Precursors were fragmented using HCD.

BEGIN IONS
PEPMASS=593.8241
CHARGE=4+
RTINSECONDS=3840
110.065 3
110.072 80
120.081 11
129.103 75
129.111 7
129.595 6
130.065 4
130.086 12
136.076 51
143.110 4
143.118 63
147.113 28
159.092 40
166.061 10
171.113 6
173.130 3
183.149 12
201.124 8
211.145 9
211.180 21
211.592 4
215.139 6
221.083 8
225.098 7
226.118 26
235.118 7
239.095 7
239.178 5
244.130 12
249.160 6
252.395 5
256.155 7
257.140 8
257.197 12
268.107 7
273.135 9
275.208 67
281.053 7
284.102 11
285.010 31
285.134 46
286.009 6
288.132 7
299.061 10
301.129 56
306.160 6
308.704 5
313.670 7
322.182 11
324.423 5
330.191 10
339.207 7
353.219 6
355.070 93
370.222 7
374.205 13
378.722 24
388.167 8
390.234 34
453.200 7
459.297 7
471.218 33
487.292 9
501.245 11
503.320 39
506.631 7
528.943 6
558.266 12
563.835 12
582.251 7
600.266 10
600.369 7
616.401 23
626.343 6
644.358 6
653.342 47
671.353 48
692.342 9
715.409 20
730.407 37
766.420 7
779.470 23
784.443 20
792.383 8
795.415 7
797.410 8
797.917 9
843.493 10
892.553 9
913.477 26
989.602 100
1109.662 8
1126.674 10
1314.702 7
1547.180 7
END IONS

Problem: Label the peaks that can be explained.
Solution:
imm(H)	110.07
imm(F)	120.08
y1-H2O+	129.10
y2-NH3++	129.60
y1-NH3+	130.09
imm(Y)	136.08
a2+	143.12
y1+	147.11
imm(W)	159.09
b2+	171.11
int(PL-CO)	183.15
int(SL)	201.12
int(PL)	211.15
int(HS)	225.10
int(HP)	235.12
int(DK)	244.13
int(FH-CO)	257.14
y2-H2O+	257.20
int(YH-CO)	273.14
y2+	275.21
int(FH)	285.13
int(YH)	301.13
y5++	308.70
int(PLY)	374.21
y3+	390.23
int(PLYL)	487.29
int(LYHS)	501.25
y4+	503.32
b5+	558.27
y9++	563.84
y5+	616.40
b6-H2O+	653.34
b6+	671.35
b11++	692.34
y11++	730.41
b7-H2O+	766.42
y6+	779.47
b7+	784.44
b13++	797.41
b13++ isotope	797.92
y7+	892.55
b8+	913.48
y8+	989.60

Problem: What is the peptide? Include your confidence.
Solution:
1. GLYHSLLEWFHPLYLLDKK [0.99]

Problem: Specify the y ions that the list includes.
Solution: y1, y2, y3, y4, y5, y6, y7, y8, y9 and y11.

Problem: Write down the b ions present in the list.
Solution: b2, b5, b6, b7, b8, b11 and b13.